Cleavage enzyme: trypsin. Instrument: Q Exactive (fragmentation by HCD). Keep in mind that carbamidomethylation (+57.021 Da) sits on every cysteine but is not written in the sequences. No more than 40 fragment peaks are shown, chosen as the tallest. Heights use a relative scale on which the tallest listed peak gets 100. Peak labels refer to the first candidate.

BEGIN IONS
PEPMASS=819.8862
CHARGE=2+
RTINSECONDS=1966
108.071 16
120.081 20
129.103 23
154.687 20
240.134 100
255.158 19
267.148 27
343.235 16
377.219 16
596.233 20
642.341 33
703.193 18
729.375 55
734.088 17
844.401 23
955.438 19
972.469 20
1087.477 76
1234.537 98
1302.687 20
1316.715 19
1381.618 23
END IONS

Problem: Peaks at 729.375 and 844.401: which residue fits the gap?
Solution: The gap amounts to 115.026; the matching residue is aspartate (D) at residue mass 115.027.

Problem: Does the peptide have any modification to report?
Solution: None to report.

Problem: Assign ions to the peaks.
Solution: 240.134 b3-H2O+, 1234.537 y11+, 1087.477 y10+, 729.375 y7+, 642.341 y6+, 1381.618 y12+, 844.401 y8+, 129.103 y1-H2O+, 120.081 F immonium, 972.469 y9+, 955.438 y9-NH3+, 343.235 y3+

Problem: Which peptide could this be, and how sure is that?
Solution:
  GTVFFDQDSPDSPVK, confident, 99%

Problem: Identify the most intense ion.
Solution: m/z 240.134 = b3-H2O+; the first 3 residues (GTV), charge 1+ after loss of water.

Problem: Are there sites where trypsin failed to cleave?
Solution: Missed sites: 0.

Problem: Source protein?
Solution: Bursicon (Fragments) (burs, P84118), residues 1 to 15.